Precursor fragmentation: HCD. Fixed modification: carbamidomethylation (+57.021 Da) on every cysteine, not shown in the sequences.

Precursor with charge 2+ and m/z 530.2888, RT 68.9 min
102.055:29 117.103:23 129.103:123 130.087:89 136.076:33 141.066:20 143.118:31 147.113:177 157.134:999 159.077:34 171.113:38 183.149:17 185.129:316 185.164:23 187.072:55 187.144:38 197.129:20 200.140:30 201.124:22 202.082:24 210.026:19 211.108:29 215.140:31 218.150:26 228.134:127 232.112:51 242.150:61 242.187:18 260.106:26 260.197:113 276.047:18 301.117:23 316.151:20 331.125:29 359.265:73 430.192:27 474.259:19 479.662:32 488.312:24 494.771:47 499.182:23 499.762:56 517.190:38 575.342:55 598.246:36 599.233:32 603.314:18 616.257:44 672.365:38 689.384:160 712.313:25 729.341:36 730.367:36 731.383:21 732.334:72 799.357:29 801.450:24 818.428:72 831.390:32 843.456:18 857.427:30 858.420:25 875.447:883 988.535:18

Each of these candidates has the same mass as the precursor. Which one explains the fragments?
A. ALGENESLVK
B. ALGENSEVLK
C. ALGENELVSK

B

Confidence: very strong, 99%
What each peak is: E immonium (102.055); y1-H2O+ (129.103); y1-NH3+ (130.087); int. LG-CO (143.118); y1+ (147.113); a2+ (157.134); int. GE-CO (159.077); int. LG (171.113); b2+ (185.129); int. GE (187.072); int. NS (202.082); b3+ (242.150); y2-H2O+ (242.187); y2+ (260.197); int. GEN (301.117); int. SEV (316.151); int. ENS (331.125); y3+ (359.265); int. NSEV (430.192); y4+ (488.312); y9++ (494.771); y5+ (575.342); y6+ (689.384); y7+ (818.428); y8-NH3+ (858.420); y8+ (875.447); y9+ (988.535)